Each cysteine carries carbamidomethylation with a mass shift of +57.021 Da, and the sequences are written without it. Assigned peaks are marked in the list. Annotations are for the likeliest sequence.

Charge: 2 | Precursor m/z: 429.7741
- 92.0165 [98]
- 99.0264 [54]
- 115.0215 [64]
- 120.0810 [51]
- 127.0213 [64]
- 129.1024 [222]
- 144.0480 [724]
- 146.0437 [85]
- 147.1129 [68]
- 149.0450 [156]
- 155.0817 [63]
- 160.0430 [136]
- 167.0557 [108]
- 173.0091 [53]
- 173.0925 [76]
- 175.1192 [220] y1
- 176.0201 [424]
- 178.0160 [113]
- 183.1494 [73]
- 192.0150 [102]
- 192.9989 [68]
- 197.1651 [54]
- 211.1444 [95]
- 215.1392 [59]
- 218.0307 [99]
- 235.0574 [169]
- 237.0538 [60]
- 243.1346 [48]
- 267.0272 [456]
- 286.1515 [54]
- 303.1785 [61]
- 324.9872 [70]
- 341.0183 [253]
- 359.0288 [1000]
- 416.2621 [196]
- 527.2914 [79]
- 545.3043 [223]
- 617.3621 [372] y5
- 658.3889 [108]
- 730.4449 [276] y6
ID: KLSELLR - 65%; alternatively anything else - 35%

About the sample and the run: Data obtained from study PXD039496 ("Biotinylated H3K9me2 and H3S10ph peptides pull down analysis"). This sample is of Mus musculus origin. Experimental condition: strain: EGFP-SSC cell line; material: spermatogonial stem cell lysate; treatment: H3K9me2 peptide bait; time: 48 h differentiation co-culture; extract: biotin-streptavidin peptide pull-down, on-bead digest. Protease for the digest: trypsin. What were the spectra measured on? Orbitrap Fusion Lumos. Fragments with a clear isotope pattern were recalculated as singly charged ions.